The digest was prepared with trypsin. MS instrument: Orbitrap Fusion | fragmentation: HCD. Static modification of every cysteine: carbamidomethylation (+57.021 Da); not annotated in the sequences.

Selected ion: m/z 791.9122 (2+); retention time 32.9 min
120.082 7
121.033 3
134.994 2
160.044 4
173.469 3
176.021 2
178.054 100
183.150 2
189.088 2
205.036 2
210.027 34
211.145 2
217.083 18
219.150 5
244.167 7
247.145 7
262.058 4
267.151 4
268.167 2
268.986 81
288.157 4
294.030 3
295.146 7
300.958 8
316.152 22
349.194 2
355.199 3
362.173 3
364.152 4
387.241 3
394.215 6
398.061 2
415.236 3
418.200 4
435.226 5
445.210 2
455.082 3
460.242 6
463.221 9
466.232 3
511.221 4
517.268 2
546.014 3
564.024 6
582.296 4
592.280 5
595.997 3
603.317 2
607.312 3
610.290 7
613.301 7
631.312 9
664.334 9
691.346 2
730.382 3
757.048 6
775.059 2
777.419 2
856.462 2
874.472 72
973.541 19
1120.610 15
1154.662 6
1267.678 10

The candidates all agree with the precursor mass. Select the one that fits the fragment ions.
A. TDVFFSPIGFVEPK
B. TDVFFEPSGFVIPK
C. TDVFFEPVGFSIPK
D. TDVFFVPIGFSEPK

The answer is D. Matching the b and y ions to the spectrum gives 8 for A, 8 for B, 8 for C and 13 for D.

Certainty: 99%
Fragment matches:
874.472,y8
316.152,b3
973.541,y9
217.083,b2
1120.610,y10
1267.678,y11
631.312,internal PIGFSE
463.221,b4
664.334,y6
244.167,y2
120.082,immonium F
610.290,b5
394.215,internal VFF
460.242,y4
435.226,a4
592.280,b5-H2O
288.157,a3
582.296,a5
364.152,internal FSE
415.236,internal PIGF
355.199,y3-H2O
607.312,y5
362.173,internal DVF
445.210,b4-H2O
189.088,a2
856.462,y8-H2O
777.419,y7
268.167,internal PIG
691.346,b6-H2O